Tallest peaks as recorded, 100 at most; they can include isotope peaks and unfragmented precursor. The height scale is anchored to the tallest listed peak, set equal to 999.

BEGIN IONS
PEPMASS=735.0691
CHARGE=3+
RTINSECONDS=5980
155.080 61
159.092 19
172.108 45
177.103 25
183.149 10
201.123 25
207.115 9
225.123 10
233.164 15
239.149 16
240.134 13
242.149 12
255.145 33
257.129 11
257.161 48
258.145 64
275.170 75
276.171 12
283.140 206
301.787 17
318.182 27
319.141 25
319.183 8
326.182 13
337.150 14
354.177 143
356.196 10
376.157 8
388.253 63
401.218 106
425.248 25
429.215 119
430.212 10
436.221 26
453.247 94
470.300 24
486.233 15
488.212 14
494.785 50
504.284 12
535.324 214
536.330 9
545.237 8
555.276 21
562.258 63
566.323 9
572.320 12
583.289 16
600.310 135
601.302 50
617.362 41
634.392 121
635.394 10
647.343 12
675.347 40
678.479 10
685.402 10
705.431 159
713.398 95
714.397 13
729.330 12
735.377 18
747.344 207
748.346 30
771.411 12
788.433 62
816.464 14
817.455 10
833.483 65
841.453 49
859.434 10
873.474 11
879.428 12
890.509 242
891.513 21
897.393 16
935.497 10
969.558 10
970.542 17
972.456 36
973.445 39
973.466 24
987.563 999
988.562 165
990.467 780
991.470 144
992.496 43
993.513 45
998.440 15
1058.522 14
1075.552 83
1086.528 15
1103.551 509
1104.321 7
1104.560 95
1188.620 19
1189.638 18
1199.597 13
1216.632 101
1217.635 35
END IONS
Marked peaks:
| m/z | ion |
|---|---|
| 275.170 | y2 +QK |
| 388.253 | y3 +I |
| 535.324 | y4 +F |
| 634.392 | y5 +V |
| 705.431 | y6 +A |
| 833.483 | y7 +Q |
| 890.509 | y8 +G |
| 987.563 | y9 +P |
| 225.123 | b2 +(pyro)-QL |
| 429.215 | b4 +GF |
| 486.233 | b5 +G |
| 747.344 | b7 +NF |
| 990.467 | b9 +KD |
| 1103.551 | b10 +I |
| 1216.632 | b11 +L |
| 257.161 | y2-H2O |
| 258.145 | y2-NH3 |
| 617.362 | y5-NH3 |
| 816.464 | y7-NH3 |
| 873.474 | y8-NH3 |
| 970.542 | y9-NH3 |
| 207.115 | b2-H2O |
| 729.330 | b7-H2O |
| 972.456 | b9-H2O |
| 973.445 | b9-NH3 |
| 1086.528 | b10-NH3 |
| 1199.597 | b11-NH3 |
| 600.310 | b11-NH3++ |
| 401.218 | a4 |
| 1075.552 | a10 |
| 155.080 | int(PG) |
| 242.149 | int(IQ) |
| 276.171 | int(FK) |
| 283.140 | int(PGQ) |
| 318.182 | int(LGF) |
| 319.141 | int(FGN) |
| 354.177 | int(PGQA) |
| 453.247 | int(PGQAV) |
| 470.300 | int(KDIL) |
| 504.284 | int(FKDI) |
| 319.183 | int(LGF) isotope |
| 536.330 | y4 isotope |
| 635.394 | y5 isotope |
| 748.346 | b7 isotope |
| 891.513 | y8 isotope |
| 973.466 | b9-H2O isotope |
| 988.562 | y9 isotope |
| 991.470 | b9 isotope |
| 1104.560 | b10 isotope |
| 1217.635 | b11 isotope |
Putative peptide: (pyro)-QLGFGNFKDILPGQAVFIQK
Reliability: secure
Alternative assignments: none
Modifications: cyclisation to pyroglutamate on the N-terminus | Calculated mass: 2202.1837 Da | Error: +0.8 ppm | Intensity explained: 83% | Organism: Sordaria macrospora | Order not fixed by the main ion series: Q1-L2, G3-F4, N6-F7, K8-D9, Q19-K20

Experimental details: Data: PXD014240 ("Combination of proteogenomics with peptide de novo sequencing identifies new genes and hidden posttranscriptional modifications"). Organism of origin: Sordaria macrospora. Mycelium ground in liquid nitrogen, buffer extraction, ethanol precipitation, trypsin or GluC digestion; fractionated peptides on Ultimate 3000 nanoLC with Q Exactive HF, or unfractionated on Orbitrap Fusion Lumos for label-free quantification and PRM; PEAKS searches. The sample: strain: R19027 (wild type); genotype: wild type; genome: PRJNA391581; material: mycelium; time: 7 days; medium: BMM liquid medium; method: trypsin digestion, pH 8. The digesting enzyme was trypsin.